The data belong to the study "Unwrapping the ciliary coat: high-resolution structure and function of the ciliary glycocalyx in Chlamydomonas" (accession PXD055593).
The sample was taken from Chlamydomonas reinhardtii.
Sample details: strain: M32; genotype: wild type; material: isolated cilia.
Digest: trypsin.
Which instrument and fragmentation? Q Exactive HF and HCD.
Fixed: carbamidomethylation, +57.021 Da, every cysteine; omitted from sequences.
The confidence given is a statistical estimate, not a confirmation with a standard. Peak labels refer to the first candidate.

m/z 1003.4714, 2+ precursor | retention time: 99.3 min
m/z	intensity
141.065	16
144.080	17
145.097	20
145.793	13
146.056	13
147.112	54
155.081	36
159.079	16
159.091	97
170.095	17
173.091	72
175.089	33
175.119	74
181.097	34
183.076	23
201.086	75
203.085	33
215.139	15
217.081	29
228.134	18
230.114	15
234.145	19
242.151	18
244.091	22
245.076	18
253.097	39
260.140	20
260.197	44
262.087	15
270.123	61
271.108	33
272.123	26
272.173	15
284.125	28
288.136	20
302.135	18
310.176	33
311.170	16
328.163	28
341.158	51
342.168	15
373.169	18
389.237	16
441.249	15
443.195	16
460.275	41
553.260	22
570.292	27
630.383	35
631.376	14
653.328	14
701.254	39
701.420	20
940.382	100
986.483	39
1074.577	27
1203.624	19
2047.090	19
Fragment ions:
y1 +K 147.11
y2 +L 260.20
y3 +E 389.24
y4 +A 460.28
y6 +GL 630.38
y7 +A 701.42
y11 1074.58
y12 +E 1203.62
b2 +WT 288.14
b2-H2O 270.12
b3-H2O 341.16
a2 260.14
int TAG 230.11
int AGL 242.15
int AEA 272.12
int TAE-H2O 284.13
int TAE 302.14
int TAEA 373.17
immonium W 159.09
First choice: WTAEAEDEGSQTAGLAELK, very strong, 99%
Elemental formula: C85H132N22O34
Theoretical neutral mass: 2004.9276 Da
Backbone bonds with an ion: 9 of 18
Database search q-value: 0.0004
Precursor neutral mass: 2004.928 Da